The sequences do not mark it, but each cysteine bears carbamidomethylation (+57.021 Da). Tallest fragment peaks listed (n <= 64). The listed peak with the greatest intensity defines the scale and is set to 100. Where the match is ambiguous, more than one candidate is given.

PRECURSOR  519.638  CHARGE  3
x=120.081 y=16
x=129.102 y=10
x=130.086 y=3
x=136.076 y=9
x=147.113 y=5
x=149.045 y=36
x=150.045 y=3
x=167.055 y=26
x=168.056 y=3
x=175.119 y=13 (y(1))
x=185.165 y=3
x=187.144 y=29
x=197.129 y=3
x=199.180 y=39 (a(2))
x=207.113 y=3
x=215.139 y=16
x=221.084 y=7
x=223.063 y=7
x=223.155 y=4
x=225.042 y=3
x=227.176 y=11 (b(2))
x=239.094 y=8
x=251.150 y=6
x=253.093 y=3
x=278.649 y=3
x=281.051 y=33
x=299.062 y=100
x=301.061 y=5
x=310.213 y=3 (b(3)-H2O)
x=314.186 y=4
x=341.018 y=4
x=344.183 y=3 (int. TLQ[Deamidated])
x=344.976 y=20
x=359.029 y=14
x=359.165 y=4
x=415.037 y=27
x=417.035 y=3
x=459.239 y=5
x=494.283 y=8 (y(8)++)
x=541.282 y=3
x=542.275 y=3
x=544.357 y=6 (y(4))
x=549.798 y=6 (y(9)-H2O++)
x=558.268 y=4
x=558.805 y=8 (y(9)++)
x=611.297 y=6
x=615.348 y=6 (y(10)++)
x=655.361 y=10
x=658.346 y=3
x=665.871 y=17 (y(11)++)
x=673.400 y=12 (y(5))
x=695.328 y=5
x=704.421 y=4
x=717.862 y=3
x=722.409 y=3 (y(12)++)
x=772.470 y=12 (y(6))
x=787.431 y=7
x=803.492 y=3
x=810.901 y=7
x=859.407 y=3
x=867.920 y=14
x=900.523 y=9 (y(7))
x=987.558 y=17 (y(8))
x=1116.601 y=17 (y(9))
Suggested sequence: IITLQ[Deamidated]SQVEQLKR 99%
Modified residues: deamidation on Q5
Formula: C68H121N19O22
Matched intensity: 27%
Cleavages seen: 10 of 12
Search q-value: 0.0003
Protein match: B30.2/SPRY domain-containing protein (si:ch211-14a17.10, A0A8P4GA14)
Position in protein: 588-600
Order not shown by the fragments: Q10-K12

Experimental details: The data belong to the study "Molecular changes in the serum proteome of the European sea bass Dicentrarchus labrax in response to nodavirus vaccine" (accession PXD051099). The specimen is from Dicentrarchus labrax. The sample: material: blood serum. Proteolytic enzyme: trypsin. Data acquired on Orbitrap Exploris 480.